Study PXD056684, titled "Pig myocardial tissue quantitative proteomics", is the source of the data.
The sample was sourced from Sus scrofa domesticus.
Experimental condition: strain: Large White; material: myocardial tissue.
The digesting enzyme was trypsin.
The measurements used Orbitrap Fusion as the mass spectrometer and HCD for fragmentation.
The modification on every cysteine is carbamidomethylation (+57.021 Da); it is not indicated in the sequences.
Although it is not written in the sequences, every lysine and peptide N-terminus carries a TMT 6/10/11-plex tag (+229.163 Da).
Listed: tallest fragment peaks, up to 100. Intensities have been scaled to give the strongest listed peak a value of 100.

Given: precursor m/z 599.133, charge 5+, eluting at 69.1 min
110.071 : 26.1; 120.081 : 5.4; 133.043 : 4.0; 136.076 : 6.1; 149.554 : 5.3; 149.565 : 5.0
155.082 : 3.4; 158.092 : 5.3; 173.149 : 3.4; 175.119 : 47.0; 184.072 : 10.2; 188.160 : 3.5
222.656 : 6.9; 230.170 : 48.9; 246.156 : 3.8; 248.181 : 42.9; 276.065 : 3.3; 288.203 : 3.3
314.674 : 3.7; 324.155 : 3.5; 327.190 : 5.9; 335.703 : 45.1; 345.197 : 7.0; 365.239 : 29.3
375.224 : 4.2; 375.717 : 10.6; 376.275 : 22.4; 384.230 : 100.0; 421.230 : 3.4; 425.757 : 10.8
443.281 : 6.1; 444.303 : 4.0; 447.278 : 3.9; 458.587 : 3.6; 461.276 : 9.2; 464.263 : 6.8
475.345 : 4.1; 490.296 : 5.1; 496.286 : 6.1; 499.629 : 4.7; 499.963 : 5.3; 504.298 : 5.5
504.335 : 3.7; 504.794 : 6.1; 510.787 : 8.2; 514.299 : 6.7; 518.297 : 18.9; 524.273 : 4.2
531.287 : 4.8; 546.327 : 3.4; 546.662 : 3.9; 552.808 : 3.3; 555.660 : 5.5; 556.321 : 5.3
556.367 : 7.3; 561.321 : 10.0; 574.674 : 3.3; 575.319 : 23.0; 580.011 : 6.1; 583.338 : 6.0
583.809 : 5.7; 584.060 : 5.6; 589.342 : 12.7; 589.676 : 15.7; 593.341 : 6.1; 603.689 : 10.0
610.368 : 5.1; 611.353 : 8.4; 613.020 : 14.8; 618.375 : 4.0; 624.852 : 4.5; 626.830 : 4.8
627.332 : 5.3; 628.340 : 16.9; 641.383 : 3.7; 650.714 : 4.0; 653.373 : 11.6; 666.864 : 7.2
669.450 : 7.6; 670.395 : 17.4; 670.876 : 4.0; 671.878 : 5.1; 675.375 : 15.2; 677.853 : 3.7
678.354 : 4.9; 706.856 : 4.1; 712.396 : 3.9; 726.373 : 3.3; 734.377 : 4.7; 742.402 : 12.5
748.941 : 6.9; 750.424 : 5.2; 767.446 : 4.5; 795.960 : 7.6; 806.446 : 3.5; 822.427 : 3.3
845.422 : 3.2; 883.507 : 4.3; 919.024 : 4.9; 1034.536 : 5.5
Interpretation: YKEEMKPATAICDPPELRR
Posterior probability: 0.99
PTMs: only the fixed ones
Molecular formula: C123[13C]12H222N31[15N]3O37S2
Calculated monoisotopic mass: 2990.6290 Da
Precursor neutral mass: 2990.629 Da
Residues the ladder does not order: Y1-E4, M5-K6, P7-A8, C12-D13, P15-E16, L17-R18
Identified fragments: 133.043 [C(cam) immonium], 136.076 [Y immonium], 158.092 [y1-17], 175.119 [y1], 222.656 [y3(2+)], 230.170 [tag ion], 276.065 [internal CD], 324.155 [internal PPE], 327.190 [y5-17(2+)], 335.703 [y5(2+)], 365.239 [a1], 375.224 [y6-18(2+)], 375.717 [y6-17(2+)], 384.230 [y6(2+)], 444.303 [y3], 496.286 [internal PELR], 499.629 [b6(3+)], 499.963 [b6(3+) M+1], 504.794 [b4(2+)], 555.660 [b8(3+)], 556.321 [y4-17], 589.342 [b9(3+)], 589.676 [b9(3+) M+1], 593.341 [internal PPELR], 613.020 [b10(3+)], 650.714 [b11(3+)], 653.373 [y5-17], 670.395 [y5], 742.402 [b13(3+)], 748.941 [b6(2+)], 750.424 [y6-17], 767.446 [y6], 883.507 [b9(2+)], 919.024 [b10(2+)]